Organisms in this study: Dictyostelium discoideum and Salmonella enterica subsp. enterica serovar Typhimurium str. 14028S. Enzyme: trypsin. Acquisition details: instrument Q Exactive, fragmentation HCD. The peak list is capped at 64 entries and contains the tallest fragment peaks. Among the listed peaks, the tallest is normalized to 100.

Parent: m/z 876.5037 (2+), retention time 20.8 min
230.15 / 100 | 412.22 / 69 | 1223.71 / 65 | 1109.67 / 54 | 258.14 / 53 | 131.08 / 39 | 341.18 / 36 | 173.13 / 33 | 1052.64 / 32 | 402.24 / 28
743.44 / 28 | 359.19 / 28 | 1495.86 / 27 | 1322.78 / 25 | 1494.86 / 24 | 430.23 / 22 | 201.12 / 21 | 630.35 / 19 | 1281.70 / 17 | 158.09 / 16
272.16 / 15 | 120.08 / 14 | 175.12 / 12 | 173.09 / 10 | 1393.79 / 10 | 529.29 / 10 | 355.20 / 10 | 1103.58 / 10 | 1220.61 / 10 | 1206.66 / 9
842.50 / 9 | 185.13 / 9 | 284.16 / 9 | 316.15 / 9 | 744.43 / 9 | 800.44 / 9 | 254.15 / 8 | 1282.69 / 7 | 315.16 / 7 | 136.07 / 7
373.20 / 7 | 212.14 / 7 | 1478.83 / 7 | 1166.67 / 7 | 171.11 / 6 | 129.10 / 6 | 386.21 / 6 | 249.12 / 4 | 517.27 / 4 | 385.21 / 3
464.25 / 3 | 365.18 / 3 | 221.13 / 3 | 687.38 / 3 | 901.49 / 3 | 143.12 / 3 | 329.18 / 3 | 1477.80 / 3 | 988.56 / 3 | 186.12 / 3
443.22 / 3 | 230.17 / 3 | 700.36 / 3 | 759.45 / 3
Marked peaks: y1 +R 175.12 | y3 +NI 402.24 | y4 +D 517.27 | y5 +L 630.35 | y6 +I 743.44 | y7 +V 842.50 | y9 +PL 1052.64 | y10 +G 1109.67 | y11 +N 1223.71 | y12 +V 1322.78 | y14 +TA 1494.86 | b2 +[Carbamidomethyl]-TV 258.14 | b3 +T 359.19 | b4 +A 430.23 | b5 +V 529.29 | b7 +NG 700.36 | y1-17 158.09 | y3-17 385.21 | y11-17 1206.66 | b3-18 341.18 | b4-18 412.22 | a1 131.08 | a2 230.15 | int. AV-28 143.12 | int. AV 171.11 | int. TA 173.09 | int. VT-28 173.13 | int. VT 201.12 | int. VTA-18 254.15 | int. VTA 272.16 | y14 isotope 1495.86
Possible sequences:
#1 [Carbamidomethyl]-TVTAVNGPLVILDNIR: 65%
Measured neutral mass: 1750.993 Da